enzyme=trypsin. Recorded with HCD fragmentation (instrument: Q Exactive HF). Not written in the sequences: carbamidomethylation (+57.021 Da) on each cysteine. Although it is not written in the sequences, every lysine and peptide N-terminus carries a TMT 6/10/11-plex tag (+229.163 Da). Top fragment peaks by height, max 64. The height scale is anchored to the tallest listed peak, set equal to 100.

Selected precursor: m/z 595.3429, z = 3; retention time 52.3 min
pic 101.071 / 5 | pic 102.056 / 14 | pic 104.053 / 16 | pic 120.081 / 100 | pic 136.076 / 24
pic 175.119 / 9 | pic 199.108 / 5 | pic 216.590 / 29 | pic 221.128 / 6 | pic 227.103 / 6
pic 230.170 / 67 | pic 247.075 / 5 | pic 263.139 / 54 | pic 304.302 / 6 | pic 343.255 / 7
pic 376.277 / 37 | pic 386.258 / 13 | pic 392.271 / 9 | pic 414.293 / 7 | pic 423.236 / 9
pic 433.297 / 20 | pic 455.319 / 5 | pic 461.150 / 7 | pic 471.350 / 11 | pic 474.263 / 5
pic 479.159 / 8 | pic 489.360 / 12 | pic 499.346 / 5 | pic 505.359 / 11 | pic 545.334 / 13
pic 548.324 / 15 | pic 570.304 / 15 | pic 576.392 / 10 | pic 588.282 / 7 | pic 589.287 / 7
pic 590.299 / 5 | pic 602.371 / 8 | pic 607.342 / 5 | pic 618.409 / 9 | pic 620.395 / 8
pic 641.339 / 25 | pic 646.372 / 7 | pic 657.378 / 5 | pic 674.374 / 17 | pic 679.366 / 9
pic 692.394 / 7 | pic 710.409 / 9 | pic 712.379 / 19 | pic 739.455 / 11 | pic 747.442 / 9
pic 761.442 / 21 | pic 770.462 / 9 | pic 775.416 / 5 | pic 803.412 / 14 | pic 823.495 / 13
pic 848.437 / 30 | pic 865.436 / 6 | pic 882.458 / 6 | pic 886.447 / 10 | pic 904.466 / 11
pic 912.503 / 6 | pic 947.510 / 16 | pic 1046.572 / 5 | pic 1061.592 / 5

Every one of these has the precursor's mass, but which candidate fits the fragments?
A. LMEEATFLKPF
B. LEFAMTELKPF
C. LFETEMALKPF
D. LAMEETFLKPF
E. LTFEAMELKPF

The answer is LAMEETFLKPF, option D.

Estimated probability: 0.99
Assignments:
  102.056 immonium E
  104.053 immonium M
  120.081 immonium F
  230.170 intact tag
  263.139 y2+
  343.255 b1+
  414.293 b2+
  545.334 b3+
  620.395 y3+
  674.374 b4+
  712.379 y10-H2O++
  761.442 b9++
  803.412 b5+
  886.447 b6-H2O+
  904.466 b6+